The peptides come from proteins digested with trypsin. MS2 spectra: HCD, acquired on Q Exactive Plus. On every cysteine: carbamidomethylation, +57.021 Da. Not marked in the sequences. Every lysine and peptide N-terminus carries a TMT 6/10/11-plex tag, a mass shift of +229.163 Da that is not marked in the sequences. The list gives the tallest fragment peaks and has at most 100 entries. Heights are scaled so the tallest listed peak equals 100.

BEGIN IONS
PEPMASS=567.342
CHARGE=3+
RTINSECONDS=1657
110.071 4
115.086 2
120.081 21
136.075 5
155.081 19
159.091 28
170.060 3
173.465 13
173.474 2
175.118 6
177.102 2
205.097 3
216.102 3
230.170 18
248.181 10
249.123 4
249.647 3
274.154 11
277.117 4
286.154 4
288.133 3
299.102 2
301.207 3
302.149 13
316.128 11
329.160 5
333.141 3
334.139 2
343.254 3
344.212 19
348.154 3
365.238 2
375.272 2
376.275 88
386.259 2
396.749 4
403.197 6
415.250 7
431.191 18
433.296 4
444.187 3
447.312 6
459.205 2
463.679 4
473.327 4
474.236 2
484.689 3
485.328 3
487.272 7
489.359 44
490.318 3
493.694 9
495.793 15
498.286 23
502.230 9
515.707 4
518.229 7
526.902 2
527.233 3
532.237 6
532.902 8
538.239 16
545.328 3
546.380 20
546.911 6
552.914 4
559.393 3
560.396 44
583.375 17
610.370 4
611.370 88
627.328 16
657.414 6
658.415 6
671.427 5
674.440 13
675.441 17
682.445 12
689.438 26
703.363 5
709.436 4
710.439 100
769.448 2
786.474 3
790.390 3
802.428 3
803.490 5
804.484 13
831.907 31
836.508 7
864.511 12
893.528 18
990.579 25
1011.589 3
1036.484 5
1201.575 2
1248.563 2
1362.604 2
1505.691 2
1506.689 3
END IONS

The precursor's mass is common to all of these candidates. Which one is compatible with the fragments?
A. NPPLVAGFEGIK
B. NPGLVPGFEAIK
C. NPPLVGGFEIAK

B, i.e. NPGLVPGFEAIK. Matched b and y fragment ions: 4 for A, 15 for B and 9 for C.

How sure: almost certain
Assigned peaks: 120.081: F immonium | 155.081: int. PG | 177.102: int. GF-CO | 205.097: int. GF | 230.170: tag ion | 249.123: int. FE-CO | 277.117: int. FE | 302.149: int. PGF | 316.128: int. GFE-H2O | 334.139: int. GFE | 344.212: b1 | 348.154: int. FEA | 376.275: y1 | 431.191: int. PGFE | 489.359: y2 | 495.793: y7++ | 498.286: b3 | 502.230: int. PGFEA | 545.328: y8++ | 560.396: y3 | 583.375: a4 | 611.370: b4 | 671.427: y4-H2O | 682.445: a5 | 689.438: y4 | 710.439: b5 | 836.508: y5 | 864.511: b7 | 893.528: y6 | 990.579: y7 | 1011.589: b8